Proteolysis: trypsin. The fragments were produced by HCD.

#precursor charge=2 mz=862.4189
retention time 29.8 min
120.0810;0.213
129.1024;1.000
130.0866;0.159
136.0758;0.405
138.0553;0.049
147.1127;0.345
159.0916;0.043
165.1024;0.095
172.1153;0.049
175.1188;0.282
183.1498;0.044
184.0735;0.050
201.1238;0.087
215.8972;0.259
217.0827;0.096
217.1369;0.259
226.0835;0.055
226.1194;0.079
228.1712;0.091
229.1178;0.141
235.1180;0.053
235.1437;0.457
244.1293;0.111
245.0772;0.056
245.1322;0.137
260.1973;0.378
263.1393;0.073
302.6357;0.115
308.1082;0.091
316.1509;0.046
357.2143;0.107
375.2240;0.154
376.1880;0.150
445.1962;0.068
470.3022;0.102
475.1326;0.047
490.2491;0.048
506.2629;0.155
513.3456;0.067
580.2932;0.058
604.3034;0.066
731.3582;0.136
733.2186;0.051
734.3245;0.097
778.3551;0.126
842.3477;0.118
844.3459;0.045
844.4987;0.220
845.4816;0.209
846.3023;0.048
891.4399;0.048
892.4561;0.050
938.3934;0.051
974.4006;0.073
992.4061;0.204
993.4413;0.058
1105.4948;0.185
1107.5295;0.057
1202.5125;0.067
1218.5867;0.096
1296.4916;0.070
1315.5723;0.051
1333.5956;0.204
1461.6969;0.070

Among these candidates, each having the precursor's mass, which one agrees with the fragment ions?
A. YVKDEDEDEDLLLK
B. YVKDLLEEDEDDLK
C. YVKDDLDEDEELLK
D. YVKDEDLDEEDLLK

YVKDLLEEDEDDLK, listed as B. Tally of matched b and y ions: 8 for A, 13 for B, 8 for C and 8 for D.

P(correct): 99%
Peak identities: 129.10 -> y(1)-H2O | 235.14 -> a(2) | 136.08 -> imm Y | 260.20 -> y(2) | 147.11 -> y(1) | 1333.60 -> y(11) | 992.41 -> y(8) | 1105.49 -> y(9) | 130.09 -> y(1)-NH3 | 506.26 -> b(4) | 375.22 -> y(3) | 229.12 -> int. DL | 245.13 -> b(2)-H2O | 731.36 -> y(12)(2+) | 244.13 -> int. KD | 357.21 -> y(3)-H2O | 734.32 -> y(6) | 217.08 -> int. ED-CO | 1218.59 -> y(10) | 228.17 -> int. VK | 201.12 -> int. DL-CO | 974.40 -> y(8)-H2O | 263.14 -> b(2) | 1461.70 -> y(12) | 245.08 -> int. ED | 1315.57 -> y(11)-H2O | 490.25 -> y(4) | 475.13 -> int. DEDD